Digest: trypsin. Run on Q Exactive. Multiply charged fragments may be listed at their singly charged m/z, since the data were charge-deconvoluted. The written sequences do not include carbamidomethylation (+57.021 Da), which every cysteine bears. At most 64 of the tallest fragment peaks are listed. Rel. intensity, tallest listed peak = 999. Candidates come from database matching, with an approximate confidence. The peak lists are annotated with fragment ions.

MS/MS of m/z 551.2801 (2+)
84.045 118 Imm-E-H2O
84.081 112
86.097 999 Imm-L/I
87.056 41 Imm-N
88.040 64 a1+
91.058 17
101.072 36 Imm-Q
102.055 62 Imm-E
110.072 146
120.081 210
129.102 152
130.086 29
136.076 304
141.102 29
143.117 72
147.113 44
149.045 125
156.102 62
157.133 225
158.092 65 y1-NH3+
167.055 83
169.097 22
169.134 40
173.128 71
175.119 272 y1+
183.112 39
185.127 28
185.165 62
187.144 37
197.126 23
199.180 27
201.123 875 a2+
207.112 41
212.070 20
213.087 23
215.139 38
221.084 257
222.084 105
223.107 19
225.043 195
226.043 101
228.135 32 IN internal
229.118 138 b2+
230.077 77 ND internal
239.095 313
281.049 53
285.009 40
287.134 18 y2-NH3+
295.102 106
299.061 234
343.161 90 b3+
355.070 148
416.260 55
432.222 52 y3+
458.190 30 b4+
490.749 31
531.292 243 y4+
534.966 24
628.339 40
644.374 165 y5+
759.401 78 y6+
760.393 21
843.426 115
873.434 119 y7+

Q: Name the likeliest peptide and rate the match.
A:
* DINDIVQER (confidence 99%)